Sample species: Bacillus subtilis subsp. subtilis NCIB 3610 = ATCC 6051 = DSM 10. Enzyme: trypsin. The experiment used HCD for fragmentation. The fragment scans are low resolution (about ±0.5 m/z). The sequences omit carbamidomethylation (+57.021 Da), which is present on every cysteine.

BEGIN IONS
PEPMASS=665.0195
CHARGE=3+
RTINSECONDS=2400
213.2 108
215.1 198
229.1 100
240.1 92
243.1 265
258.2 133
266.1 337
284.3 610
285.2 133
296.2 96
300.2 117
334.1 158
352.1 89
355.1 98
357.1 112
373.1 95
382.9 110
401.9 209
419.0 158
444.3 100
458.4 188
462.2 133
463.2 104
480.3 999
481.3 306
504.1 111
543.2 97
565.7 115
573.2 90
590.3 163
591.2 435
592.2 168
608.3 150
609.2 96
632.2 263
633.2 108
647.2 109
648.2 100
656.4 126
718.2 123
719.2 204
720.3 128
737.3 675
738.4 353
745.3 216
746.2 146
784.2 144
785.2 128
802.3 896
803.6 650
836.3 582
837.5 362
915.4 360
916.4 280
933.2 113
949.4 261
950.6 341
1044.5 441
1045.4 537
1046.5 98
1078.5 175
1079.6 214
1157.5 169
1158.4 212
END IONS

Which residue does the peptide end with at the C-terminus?
K = lysine.

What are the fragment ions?
284.3 is y2 +HK | 480.3 is y4 +PV | 608.3 is y5 +Q | 737.3 is y6 +E | 836.3 is y7 +V | 949.4 is y8 +L | 1078.5 is y9 +E | 933.2 is y17^2 | 504.1 is b4 | 632.2 is b6 +AG | 745.3 is b7 +L | 373.1 is b7^2 | 802.3 is b8 +G | 401.9 is b8^2 | 915.4 is b9 +I | 458.4 is b9^2 | 1044.5 is b10 +E | 1157.5 is b11 +L | 266.1 is y2-H2O | 462.2 is y4-H2O | 590.3 is y5-H2O | 591.2 is y5-NH3 | 243.1 is b2-NH3 | 481.3 is y4 iso1 | 592.2 is y5-NH3 iso1 | 633.2 is b6 iso1 | 738.4 is y6 iso1 | 837.5 is y7 iso1

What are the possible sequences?
KMEDAGLGIELVEQPVHK
Confidence: 0.99

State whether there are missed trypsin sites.
1, C-terminal to K1.